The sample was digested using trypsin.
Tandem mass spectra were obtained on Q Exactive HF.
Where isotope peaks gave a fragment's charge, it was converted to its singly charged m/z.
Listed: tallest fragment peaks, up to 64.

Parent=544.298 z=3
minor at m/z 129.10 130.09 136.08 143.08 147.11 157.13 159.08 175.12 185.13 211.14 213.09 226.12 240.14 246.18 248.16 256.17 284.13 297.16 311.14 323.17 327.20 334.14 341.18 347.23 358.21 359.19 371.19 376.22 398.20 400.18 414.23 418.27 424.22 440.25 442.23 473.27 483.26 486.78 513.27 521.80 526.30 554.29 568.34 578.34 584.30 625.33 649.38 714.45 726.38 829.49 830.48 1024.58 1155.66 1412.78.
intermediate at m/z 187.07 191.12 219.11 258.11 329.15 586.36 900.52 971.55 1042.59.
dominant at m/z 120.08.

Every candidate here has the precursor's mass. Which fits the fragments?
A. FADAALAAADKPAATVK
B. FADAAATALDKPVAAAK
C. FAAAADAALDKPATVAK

FADAALAAADKPAATVK, choice A. How many b and y ions match? 16 for A, 7 for B and 7 for C.

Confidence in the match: 99%
Peak assignments:
147.11  y1+
246.18  y2+
347.23  y3+
418.27  y4+
586.36  y6+
714.45  y7+
829.49  y8+
900.52  y9+
971.55  y10+
1042.59  y11+
521.80  y11++
578.34  y12++
649.38  y14++
1412.78  y15+
219.11  b2+
334.14  b3+
129.10  y1-H2O+
130.09  y1-NH3+
568.34  y6-H2O+
1024.58  y11-H2O+
191.12  a2+
143.08  AA internal
157.13  AL-CO internal
159.08  AD-CO internal
185.13  AL internal
187.07  AD internal
240.14  PAA internal
256.17  AAL internal
258.11  ADA internal
327.20  AALA internal
329.15  ADAA internal
341.18  DKP internal
371.19  DAAL internal
440.25  PAATV internal
120.08  immonium F